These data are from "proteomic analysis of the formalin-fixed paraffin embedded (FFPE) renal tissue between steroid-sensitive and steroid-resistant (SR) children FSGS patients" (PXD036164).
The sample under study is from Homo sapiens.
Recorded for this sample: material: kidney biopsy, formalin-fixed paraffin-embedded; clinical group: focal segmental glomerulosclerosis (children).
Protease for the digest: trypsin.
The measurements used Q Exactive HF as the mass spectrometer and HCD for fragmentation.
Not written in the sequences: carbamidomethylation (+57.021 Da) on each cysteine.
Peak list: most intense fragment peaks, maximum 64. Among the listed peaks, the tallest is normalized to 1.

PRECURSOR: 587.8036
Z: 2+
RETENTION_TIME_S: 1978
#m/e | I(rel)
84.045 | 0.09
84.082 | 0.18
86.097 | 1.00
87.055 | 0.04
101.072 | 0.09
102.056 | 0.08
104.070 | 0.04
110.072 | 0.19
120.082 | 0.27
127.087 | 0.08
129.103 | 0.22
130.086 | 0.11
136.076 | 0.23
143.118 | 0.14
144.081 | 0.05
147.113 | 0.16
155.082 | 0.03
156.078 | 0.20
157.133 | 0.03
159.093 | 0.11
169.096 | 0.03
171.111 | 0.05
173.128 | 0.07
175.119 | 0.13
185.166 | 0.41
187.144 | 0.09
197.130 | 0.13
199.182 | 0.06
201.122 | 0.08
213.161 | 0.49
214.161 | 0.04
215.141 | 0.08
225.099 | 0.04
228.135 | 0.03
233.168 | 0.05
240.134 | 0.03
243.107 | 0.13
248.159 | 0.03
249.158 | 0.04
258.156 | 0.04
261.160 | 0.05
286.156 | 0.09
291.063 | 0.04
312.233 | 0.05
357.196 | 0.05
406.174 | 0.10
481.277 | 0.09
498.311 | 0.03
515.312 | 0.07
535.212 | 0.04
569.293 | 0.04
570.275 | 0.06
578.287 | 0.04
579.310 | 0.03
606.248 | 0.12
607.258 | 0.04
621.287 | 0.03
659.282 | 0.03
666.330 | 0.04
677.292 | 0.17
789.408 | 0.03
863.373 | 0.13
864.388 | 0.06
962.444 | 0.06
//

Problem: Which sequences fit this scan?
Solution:
  VLVWAAEYSH	0.99

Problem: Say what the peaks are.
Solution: 86.097 is immonium L/I, 213.161 is b2, 185.166 is a2, 136.076 is immonium Y, 156.078 is y1, 110.072 is immonium H, 677.292 is y6, 243.107 is y2, 863.373 is y7, 606.248 is y5, 159.093 is immonium W, 406.174 is y3, 286.156 is internal-VW, 84.045 is immonium E-H2O, 102.056 is immonium E, 962.444 is y8, 357.196 is internal-VWA, 312.233 is b3, 535.212 is y4, 225.099 is y2-H2O, 659.282 is y6-H2O, 498.311 is b4

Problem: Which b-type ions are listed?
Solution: b2, b3 and b4.

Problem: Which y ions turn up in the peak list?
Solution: y1, y2, y3, y4, y5, y6, y7 and y8.

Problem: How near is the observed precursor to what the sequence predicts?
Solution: A theoretical m/z of 587.7982 puts the error at +9.2 ppm.